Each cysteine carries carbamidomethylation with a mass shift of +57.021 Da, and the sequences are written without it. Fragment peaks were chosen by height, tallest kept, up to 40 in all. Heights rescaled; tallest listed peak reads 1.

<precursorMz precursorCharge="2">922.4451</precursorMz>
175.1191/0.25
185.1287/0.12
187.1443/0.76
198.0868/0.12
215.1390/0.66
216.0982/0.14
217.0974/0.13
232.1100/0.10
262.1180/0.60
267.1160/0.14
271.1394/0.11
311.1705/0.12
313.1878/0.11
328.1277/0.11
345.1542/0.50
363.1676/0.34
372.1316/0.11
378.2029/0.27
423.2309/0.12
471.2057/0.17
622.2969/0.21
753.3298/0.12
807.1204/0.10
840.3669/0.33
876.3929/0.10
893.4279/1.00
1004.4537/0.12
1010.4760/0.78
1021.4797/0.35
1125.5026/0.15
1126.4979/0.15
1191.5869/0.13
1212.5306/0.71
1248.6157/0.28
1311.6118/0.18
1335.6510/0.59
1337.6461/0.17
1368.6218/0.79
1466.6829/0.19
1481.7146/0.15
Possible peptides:
1. FNTIGVSDGISMGTTGMR, high, 90%
Chemical formula: C76H126N22O27S2
Precursor error: +8.3 ppm
Share of listed intensity explained: 46%
Bonds covered: 11 of 17
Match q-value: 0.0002
Protein: dihydroxy-acid dehydratase (MMYC01_201742, A0A175WD94)
Residues: 114-131
Neutral mass: 1842.876 Da
Ion assignments: 1368.6218 = y14; 1010.4760 = y10; 1212.5306 = y12; 262.1180 = b2; 345.1542 = b3-H2O; 363.1676 = b3; 840.3669 = y8; 175.1191 = y1; 622.2969 = y6; 1311.6118 = y13; 1126.4979 = y11 13C; 1125.5026 = y11; 216.0982 = internal NT; 198.0868 = internal NT-H2O; 753.3298 = y7
Another precursor seems to contribute: TLYMSGGIQPCNVTFR, 2+, precursor 922.45. Ions: 215.1390 = b2; 378.2029 = b3; 893.4279 = y7; 1191.5869 = y10; 1248.6157 = y11; 1335.6510 = y12; 1466.6829 = y13

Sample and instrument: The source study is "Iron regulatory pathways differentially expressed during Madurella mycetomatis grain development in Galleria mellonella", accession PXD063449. Biological source: Madurella mycetomatis. The protease here was trypsin. Instrument: Q Exactive, HCD.